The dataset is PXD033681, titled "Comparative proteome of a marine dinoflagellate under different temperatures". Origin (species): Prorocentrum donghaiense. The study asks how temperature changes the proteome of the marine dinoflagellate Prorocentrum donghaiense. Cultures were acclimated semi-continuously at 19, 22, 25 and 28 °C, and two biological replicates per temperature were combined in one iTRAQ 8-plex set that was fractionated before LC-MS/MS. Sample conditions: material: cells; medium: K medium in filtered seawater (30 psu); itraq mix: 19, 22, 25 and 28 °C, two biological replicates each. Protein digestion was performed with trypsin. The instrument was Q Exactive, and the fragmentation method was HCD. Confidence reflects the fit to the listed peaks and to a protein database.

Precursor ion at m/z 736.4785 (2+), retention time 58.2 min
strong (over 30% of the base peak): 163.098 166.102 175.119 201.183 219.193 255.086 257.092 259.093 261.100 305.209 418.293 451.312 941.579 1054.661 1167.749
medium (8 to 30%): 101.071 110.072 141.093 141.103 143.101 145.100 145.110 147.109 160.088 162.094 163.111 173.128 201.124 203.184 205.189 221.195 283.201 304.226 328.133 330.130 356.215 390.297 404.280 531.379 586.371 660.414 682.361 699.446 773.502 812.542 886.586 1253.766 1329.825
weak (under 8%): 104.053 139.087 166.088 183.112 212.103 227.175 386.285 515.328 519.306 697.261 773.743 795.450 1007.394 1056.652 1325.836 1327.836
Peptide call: [iTRAQ8plex]-ILELIAVGALR
Chance of being right: 99%
Runners-up: -
Elemental formula: C61[13C]7H122N17[15N]O17
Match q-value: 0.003
Protein match: Lon N-terminal domain-containing protein (PCOR1329_LOCUS11899, A0ABN9QHZ2)
Annotated peaks: b1 (418.293); y10 (1054.661); y1 (175.119); y9 (941.579); whole tag (305.209); y7 (699.446); y8 (812.542); b4 (773.502); b2 (531.379); a1 (390.297); y6 (586.371); b5 (886.586); b3 (660.414); int(LEL) (356.215); y5 (515.328)